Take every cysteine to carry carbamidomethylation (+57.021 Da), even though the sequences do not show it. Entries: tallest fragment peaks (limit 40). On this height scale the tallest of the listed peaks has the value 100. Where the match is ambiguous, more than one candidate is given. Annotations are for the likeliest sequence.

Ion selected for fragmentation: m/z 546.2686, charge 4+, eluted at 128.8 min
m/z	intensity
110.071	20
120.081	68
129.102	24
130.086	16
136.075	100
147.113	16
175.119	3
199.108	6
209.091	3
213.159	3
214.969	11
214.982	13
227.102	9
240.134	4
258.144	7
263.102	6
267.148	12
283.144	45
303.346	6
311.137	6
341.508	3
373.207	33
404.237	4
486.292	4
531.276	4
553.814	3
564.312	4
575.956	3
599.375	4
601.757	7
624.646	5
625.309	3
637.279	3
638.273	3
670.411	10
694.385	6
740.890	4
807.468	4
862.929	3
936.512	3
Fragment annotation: 147.11 y1 +K; 373.21 y3 +PE; 486.29 y4 +L; 599.38 y5 +L; 670.41 y6 +A; 807.47 y7 +H; 404.24 y7^2+; 936.51 y8 +E; 553.81 y10^2+ +GI; 740.89 y13^2+ +KDM; 862.93 y15^2+ +DE; 624.65 y16^3+ +F; 311.14 b2 +YF; 129.10 y1-18; 130.09 y1-17; 258.14 y2-18; 283.14 a2; 199.11 int. PE-28; 209.09 int. PE-18; 227.10 int. PE; 263.10 int. FD; 110.07 immonium H; 120.08 immonium F; 136.08 immonium Y
Proposed peptide: YFFDEKDMGIEHALLPEK (0.99)
Mods: none
Molecular formula: C101H148N22O30S
Calculated monoisotopic mass: 2181.0452 Da
Mass error: +0.0 ppm
Bond coverage: 11 of 17
Measured neutral mass: 2181.045 Da
Order not shown by the fragments: Y1-F2, D4-E5, K6-M8, G9-I10, P16-E17

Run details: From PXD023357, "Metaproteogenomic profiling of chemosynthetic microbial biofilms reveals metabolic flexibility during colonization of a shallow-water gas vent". The sample: organism: microbial mat metagenome (Epsilon- and Gammaproteobacteria); material: filamentous microbial biofilm; setting: shallow-water marine gas vent, about 3 m depth; extract: total protein, Laemmli buffer and urea, in-gel trypsin digest; method: label-free nanoLC-MS/MS, C18, Q Exactive HF, data-dependent acquisition. Cleavage enzyme: trypsin.